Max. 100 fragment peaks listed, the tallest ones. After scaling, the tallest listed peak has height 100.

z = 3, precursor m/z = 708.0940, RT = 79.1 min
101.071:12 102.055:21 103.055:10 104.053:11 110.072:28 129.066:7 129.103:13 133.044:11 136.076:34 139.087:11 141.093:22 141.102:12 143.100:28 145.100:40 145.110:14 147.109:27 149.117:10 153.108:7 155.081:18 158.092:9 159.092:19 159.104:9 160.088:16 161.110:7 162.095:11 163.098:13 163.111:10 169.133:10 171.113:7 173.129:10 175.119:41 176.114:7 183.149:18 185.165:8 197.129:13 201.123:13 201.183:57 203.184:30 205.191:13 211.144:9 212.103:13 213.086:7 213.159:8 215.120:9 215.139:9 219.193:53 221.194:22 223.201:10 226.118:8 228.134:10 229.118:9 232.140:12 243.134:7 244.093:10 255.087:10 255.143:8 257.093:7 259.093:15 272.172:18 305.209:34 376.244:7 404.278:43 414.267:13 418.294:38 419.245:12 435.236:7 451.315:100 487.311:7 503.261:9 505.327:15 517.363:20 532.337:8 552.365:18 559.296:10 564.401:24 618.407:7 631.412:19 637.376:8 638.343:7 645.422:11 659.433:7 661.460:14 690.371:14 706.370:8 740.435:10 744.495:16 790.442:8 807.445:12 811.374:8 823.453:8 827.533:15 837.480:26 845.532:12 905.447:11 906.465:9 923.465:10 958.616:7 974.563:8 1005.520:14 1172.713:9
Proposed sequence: [iTRAQ8plex]-VLNLTLVDLPGMTK[iTRAQ8plex]
Match confidence: confident
Modified residues: an iTRAQ 8-plex tag on the N-terminus and an iTRAQ 8-plex tag on K14
Cleavages seen: 11 of 13
Source protein: Dynamin-1 (DNM1, Q05193)
Position in protein: 129-142
Taxon: Homo sapiens
Peptide ends: one end was not made by the enzyme
Order not shown by the fragments: V7-D8, G11-M12
Assignments:
104.053 → Imm-M
305.209 → intact tag
404.278 → b1
419.245 → y5 2+
451.315 → y1
517.363 → b2
552.365 → y2
631.412 → b3
740.435 → y4
744.495 → b4
827.533 → b5-H2O
837.480 → y5
845.532 → b5
958.616 → b6
1172.713 → b8

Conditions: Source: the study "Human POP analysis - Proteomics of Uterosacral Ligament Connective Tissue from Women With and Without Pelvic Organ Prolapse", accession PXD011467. Sample origin: Homo sapiens. Conditions of this sample: material: uterosacral ligament connective tissue. Digested with trypsin. Mass spectrometer used: Q Exactive.